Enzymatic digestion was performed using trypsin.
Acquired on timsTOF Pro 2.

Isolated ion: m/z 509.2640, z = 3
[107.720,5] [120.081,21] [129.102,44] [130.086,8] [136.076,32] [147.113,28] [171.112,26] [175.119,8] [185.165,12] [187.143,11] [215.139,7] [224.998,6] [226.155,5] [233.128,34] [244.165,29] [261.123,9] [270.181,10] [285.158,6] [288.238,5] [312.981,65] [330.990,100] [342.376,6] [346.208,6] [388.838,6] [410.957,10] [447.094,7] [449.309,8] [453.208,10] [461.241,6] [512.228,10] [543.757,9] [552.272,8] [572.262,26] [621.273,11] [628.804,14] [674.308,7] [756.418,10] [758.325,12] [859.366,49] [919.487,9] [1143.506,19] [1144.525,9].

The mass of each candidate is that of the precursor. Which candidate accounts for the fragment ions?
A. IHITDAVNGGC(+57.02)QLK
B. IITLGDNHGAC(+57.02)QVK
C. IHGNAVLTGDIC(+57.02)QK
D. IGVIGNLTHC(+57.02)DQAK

Answer: D, IGVIGNLTHC(+57.02)DQAK. Matched b and y ions per candidate: 2 for A, 2 for B, 1 for C and 12 for D.

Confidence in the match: confident, 99%
Peak assignments:
147.113	y1
346.208	y3
461.241	y4
621.273	y5
758.325	y6
859.366	y7
543.757	y9²⁺
1143.506	y10
572.262	y10²⁺
628.804	y11²⁺
171.112	b2
270.181	b3
129.102	y1-H2O
130.086	y1-NH3
285.158	IGN internal
512.228	LTHC(+57.02) internal